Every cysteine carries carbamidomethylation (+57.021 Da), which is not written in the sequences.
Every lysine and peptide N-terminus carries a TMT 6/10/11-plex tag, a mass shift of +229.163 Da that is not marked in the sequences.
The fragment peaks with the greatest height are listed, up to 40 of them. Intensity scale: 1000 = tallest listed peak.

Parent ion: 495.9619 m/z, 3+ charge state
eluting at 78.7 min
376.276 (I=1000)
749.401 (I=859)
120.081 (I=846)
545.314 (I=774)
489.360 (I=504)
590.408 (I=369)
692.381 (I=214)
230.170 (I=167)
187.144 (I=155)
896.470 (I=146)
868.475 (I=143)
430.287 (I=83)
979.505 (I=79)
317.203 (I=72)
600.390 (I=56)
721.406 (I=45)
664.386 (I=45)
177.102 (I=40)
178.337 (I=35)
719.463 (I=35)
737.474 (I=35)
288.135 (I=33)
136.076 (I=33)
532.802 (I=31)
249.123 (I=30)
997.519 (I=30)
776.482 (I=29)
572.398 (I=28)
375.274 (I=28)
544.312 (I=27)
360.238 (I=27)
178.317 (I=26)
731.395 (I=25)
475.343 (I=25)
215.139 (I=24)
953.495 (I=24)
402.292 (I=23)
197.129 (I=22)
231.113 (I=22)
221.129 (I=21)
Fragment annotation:
| m/z | ion |
|---|---|
| 376.276 | y1 |
| 489.360 | y2 |
| 590.408 | y3 |
| 737.474 | y4 |
| 317.203 | b1 |
| 430.287 | b2 |
| 545.314 | b3 |
| 692.381 | b4 |
| 749.401 | b5 |
| 896.470 | b6 |
| 997.519 | b7 |
| 572.398 | y3-H2O |
| 719.463 | y4-H2O |
| 360.238 | y4-H2O++ |
| 776.482 | y5-H2O |
| 731.395 | b5-H2O |
| 979.505 | b7-H2O |
| 402.292 | a2 |
| 664.386 | a4 |
| 721.406 | a5 |
| 868.475 | a6 |
| 187.144 | internal TI-CO |
| 197.129 | internal TI-H2O |
| 215.139 | internal TI |
| 221.129 | internal FT-CO |
| 231.113 | internal FT-H2O |
| 249.123 | internal FT |
| 120.081 | imm. F |
| 230.170 | whole tag |
Assignment: SLDFGFTIK
Conf.: confident, 99%
Modified residues: only the fixed ones
Formula: C65[13C]8H114N12[15N]2O18
Error: -0.4 ppm
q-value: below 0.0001
Organism: Homo sapiens
Precursor neutral mass: 1484.864 Da
Residues the ladder does not order: none

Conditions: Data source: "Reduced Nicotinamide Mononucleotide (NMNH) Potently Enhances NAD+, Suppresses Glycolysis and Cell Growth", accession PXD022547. Species: Homo sapiens. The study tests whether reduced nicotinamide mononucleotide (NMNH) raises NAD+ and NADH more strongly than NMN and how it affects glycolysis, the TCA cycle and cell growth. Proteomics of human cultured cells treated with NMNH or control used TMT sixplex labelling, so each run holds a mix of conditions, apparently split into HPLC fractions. Sample conditions: material: cultured cells. Digestion of the proteins employed trypsin. Peptides were fragmented with HCD and the spectra were recorded on Orbitrap Fusion Lumos.